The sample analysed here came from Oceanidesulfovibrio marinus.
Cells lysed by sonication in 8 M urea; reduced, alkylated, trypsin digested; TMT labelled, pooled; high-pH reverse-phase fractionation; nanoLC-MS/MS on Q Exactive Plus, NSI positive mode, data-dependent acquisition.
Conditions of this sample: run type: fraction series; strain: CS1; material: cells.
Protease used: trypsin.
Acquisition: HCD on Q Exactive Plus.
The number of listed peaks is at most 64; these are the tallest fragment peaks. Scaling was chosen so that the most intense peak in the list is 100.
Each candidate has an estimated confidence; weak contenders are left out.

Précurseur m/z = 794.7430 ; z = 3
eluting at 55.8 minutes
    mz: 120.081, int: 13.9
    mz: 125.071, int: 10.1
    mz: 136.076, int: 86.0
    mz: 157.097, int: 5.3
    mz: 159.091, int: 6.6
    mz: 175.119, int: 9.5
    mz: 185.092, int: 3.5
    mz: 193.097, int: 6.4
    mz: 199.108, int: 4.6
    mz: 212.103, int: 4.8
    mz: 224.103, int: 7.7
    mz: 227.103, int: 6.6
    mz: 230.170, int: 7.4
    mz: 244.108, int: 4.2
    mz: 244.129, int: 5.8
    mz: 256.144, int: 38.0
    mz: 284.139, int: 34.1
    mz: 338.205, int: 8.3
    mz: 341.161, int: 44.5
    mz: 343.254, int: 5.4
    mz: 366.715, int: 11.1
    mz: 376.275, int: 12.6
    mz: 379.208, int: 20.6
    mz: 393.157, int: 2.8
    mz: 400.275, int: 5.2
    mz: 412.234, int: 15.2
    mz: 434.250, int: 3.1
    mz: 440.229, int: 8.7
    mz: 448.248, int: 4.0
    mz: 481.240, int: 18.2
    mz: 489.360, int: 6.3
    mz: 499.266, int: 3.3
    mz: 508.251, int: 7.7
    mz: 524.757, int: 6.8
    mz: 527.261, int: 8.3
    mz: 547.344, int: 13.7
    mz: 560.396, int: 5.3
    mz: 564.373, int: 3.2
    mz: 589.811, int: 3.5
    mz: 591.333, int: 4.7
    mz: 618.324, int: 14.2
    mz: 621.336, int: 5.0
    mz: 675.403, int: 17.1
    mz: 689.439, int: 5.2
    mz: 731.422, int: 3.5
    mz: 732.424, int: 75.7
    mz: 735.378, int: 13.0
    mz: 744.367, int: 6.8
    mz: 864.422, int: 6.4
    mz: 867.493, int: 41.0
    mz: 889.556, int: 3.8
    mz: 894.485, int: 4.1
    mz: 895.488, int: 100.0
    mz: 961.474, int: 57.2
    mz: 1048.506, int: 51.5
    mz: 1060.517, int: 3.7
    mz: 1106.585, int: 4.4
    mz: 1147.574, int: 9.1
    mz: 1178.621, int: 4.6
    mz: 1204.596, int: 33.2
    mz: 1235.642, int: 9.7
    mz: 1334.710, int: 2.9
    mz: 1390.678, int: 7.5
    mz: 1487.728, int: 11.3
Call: [+229.1629]-LGFQGYPWGVSPENLEGFR
Confidence in the match: 99%
Molecular formula: C109[13C]4H161N26[15N]O30 | Calculated monoisotopic mass: 2381.2007 Da | Mass error: +2.7 ppm | Explained intensity: 84% | Backbone bonds with an ion: 17 of 18 | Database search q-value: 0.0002 | Organism: Oceanidesulfovibrio marinus
Fragment matches:
    mz: 120.081, int: 13.9 [F immonium]
    mz: 125.071, int: 10.1 [?]
    mz: 136.076, int: 86.0 [Y immonium]
    mz: 157.097, int: 5.3 [int. GV]
    mz: 159.091, int: 6.6 [W immonium]
    mz: 175.119, int: 9.5 [y1]
    mz: 185.092, int: 3.5 [int. SP]
    mz: 193.097, int: 6.4 [?]
    mz: 199.108, int: 4.6 [int. PE-CO]
    mz: 212.103, int: 4.8 [?]
    mz: 224.103, int: 7.7 [?]
    mz: 227.103, int: 6.6 [int. PE]
    mz: 230.170, int: 7.4 [cleaved tag]
    mz: 244.108, int: 4.2 [int. WG]
    mz: 244.129, int: 5.8 [int. GVS]
    mz: 256.144, int: 38.0 [int. PW-CO]
    mz: 284.139, int: 34.1 [int. PW]
    mz: 338.205, int: 8.3 [?]
    mz: 341.161, int: 44.5 [int. PWG]
    mz: 343.254, int: 5.4 [b1]
    mz: 366.715, int: 11.1 [?]
    mz: 376.275, int: 12.6 [?]
    mz: 379.208, int: 20.6 [y3]
    mz: 393.157, int: 2.8 [?]
    mz: 400.275, int: 5.2 [b2]
    mz: 412.234, int: 15.2 [?]
    mz: 434.250, int: 3.1 [?]
    mz: 440.229, int: 8.7 [int. PWGV]
    mz: 448.248, int: 4.0 [?]
    mz: 481.240, int: 18.2 [y8 2+]
    mz: 489.360, int: 6.3 [?]
    mz: 499.266, int: 3.3 [?]
    mz: 508.251, int: 7.7 [y4]
    mz: 524.757, int: 6.8 [y9 2+]
    mz: 527.261, int: 8.3 [int. PWGVS]
    mz: 547.344, int: 13.7 [b3]
    mz: 560.396, int: 5.3 [?]
    mz: 564.373, int: 3.2 [?]
    mz: 589.811, int: 3.5 [?]
    mz: 591.333, int: 4.7 [?]
    mz: 618.324, int: 14.2 [?]
    mz: 621.336, int: 5.0 [y5]
    mz: 675.403, int: 17.1 [b4]
    mz: 689.439, int: 5.2 [?]
    mz: 731.422, int: 3.5 [?]
    mz: 732.424, int: 75.7 [b5]
    mz: 735.378, int: 13.0 [y6]
    mz: 744.367, int: 6.8 [y13 2+]
    mz: 864.422, int: 6.4 [y7]
    mz: 867.493, int: 41.0 [a6]
    mz: 889.556, int: 3.8 [?]
    mz: 894.485, int: 4.1 [?]
    mz: 895.488, int: 100.0 [b6]
    mz: 961.474, int: 57.2 [y8]
    mz: 1048.506, int: 51.5 [y9]
    mz: 1060.517, int: 3.7 [?]
    mz: 1106.585, int: 4.4 [?]
    mz: 1147.574, int: 9.1 [y10]
    mz: 1178.621, int: 4.6 [b8]
    mz: 1204.596, int: 33.2 [y11]
    mz: 1235.642, int: 9.7 [b9]
    mz: 1334.710, int: 2.9 [b10]
    mz: 1390.678, int: 7.5 [y12]
    mz: 1487.728, int: 11.3 [y13]